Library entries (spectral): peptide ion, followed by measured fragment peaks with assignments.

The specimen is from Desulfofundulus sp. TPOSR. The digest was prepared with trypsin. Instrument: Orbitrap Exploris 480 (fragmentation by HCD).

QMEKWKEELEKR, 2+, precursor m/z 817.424
<peaks>
106.346:0.027,
129.103:0.172,
175.120:0.124 <y1>,
193.923:0.031,
232.113:0.032 <a2>,
240.135:0.095 <internal EK-H2O>,
258.147:0.045 <internal EK>,
264.975:0.026,
270.477:0.027,
303.215:0.135 <y2>,
309.878:0.028,
313.528:0.031,
344.179:0.031,
360.161:0.076,
421.212:0.052,
432.794:0.028,
449.502:0.034,
623.361:0.044 <y9++>,
623.854:0.059,
658.313:0.039,
674.391:0.042 <y5>,
686.305:0.038 <b5-NH3>,
687.881:0.048 <y10++>,
688.375:0.061,
749.443:0.069,
753.902:0.039,
778.922:0.047,
799.910:0.054,
800.408:0.088,
803.430:0.101 <y6>,
808.417:0.344 <prec-H2O++>,
808.720:0.047,
808.916:1.000 <prec-NH3++>,
812.747:0.046,
910.970:0.034,
911.493:0.046,
931.518:0.185 <y7>,
1016.045:0.077,
1016.552:0.151,
1098.079:0.043,
1117.609:0.165 <y8>,
1170.865:0.040,
1245.715:0.058 <y9>,
1374.773:0.053 <y10>,
1375.739:0.051
</peaks>
Probability correct: 99%

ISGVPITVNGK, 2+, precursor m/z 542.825
<peaks>
110.071:0.012,
129.103:0.177 <y1-H2O>,
143.081:0.014,
147.112:0.021 <y1>,
157.097:0.013 <internal GV>,
173.114:0.010,
173.129:0.105 <a2>,
175.121:0.036,
183.112:0.024 <b2-H2O>,
183.150:0.041 <internal PI-CO>,
185.092:0.012,
199.181:0.038,
201.124:0.170 <b2>,
204.134:0.021 <y2>,
211.144:0.028 <internal PI>,
212.102:0.013,
216.135:0.065,
226.118:0.013 <internal SGV-H2O>,
226.155:0.024,
227.176:0.016,
240.135:0.304 <b3-H2O>,
240.166:0.017,
244.132:0.033 <internal SGV>,
258.146:0.208 <b3>,
260.196:0.011,
280.167:0.015,
294.181:0.022 <internal PIT-H2O>,
301.153:0.018 <y3-NH3>,
311.208:0.022,
312.194:0.050 <internal PIT>,
318.179:0.109 <y3>,
328.689:0.013,
329.220:0.307 <a4>,
357.216:0.055 <b4>,
364.720:0.134 <y7++>,
372.204:0.011,
393.253:0.035,
400.216:0.012 <y4-NH3>,
411.262:0.033 <internal VPIT>,
417.248:0.051 <y4>,
419.244:0.012,
445.272:0.021,
489.279:0.010,
493.798:0.102,
500.284:0.012 <y5-H2O>,
501.270:0.026 <y5-NH3>,
508.283:0.011,
518.297:0.160 <y5>,
525.307:0.050 <internal PITVN>,
526.296:0.012,
527.808:0.010,
532.325:0.010,
533.324:0.021,
534.299:0.016,
559.329:0.011,
560.316:0.018,
582.329:0.010 <internal PITVNG>,
600.337:0.016,
631.384:0.046 <y6>,
656.378:0.089,
657.368:0.027,
688.379:0.016,
700.867:0.023,
701.358:0.015,
710.416:0.046 <y7-H2O>,
711.412:0.072 <y7-NH3>,
728.433:1.000 <y7>,
743.408:0.082,
760.440:0.032,
761.440:0.049,
770.432:0.011,
787.443:0.017,
823.484:0.020,
824.492:0.041,
827.497:0.015 <y8>,
856.497:0.015,
884.525:0.114 <y9>,
889.540:0.030,
902.481:0.025,
910.517:0.022,
943.533:0.030,
954.512:0.012,
971.560:0.142 <y10>,
986.591:0.054,
1015.559:0.017
</peaks>
Probability correct: 99%